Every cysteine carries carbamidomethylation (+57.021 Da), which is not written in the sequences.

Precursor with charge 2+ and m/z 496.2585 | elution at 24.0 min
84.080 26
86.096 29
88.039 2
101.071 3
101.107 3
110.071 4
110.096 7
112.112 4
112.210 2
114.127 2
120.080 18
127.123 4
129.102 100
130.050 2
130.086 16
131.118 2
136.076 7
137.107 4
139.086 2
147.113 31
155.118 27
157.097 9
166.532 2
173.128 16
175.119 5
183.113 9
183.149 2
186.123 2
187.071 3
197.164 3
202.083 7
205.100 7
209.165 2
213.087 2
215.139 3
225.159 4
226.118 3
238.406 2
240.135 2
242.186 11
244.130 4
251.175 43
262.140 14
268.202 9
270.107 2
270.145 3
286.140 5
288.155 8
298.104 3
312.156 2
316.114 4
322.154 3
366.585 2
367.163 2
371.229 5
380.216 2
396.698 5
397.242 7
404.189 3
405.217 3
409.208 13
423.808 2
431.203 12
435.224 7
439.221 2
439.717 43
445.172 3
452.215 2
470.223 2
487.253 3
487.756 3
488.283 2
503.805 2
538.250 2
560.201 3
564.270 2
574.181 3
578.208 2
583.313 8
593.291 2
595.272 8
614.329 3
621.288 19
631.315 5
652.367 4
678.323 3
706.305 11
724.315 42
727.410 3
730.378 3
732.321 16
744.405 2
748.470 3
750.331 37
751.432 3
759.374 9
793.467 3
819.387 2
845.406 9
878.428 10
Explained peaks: no ion series assigned
ID: none found
Observed mass: 990.502 Da

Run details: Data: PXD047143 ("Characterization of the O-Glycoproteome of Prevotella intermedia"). The biological source of the sample is Prevotella intermedia ATCC 25611 = DSM 20706. The sample: strain: ATCC 25611. Proteins were proteolysed with trypsin. The experiment used Orbitrap Fusion Lumos as its mass spectrometer.